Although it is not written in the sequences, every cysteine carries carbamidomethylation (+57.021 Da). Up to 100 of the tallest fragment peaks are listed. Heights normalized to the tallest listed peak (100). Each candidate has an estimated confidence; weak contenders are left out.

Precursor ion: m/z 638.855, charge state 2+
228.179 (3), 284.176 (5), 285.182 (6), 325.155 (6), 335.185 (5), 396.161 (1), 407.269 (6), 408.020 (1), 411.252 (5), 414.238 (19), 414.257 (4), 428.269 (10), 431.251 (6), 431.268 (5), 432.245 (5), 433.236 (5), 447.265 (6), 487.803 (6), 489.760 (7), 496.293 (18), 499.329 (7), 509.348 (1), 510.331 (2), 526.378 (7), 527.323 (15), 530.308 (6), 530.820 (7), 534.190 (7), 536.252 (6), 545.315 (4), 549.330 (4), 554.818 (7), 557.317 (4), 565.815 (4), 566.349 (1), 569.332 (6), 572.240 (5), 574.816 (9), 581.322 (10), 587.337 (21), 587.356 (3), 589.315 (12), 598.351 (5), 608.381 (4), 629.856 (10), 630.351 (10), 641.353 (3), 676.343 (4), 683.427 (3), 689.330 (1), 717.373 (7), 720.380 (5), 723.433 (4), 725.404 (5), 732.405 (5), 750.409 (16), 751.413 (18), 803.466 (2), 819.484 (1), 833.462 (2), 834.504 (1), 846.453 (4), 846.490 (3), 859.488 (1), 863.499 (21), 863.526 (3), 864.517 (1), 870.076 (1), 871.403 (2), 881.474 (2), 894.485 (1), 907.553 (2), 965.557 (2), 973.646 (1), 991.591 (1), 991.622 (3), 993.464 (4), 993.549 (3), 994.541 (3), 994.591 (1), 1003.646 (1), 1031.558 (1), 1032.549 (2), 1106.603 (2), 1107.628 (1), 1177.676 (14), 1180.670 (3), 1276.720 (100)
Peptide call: VADKIYGVFHK, 99%
Mods: none | Monoisotopic mass: 1275.6976 Da | Intensity explained: 51% | Cleavages seen: 10 of 10 | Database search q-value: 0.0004
Marked peaks:
- y2, 284.176
- y3, 431.251
- y4, 530.308
- y5, 587.337
- y6, 750.409
- y7, 863.499
- y7^2+, 432.245
- y8, 991.591
- y8^2+, 496.293
- y9, 1106.603
- y10^2+, 589.315
- b4, 414.238
- b5, 527.323
- b8, 846.490
- b9, 993.549
- b10^2+, 565.815
- y7-17, 846.453
- a5, 499.329
- a9, 965.557
- precursor-18^2+, 629.856
- precursor-17^2+, 630.351
- precursor, 1276.720

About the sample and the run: The sample was sourced from Arabidopsis thaliana. Conditions of this sample: material: seedlings; time: 10 days; extract: anti-GFP immunoprecipitation. The protease here was trypsin. Fragmentation: CID; instrument: timsTOF Pro.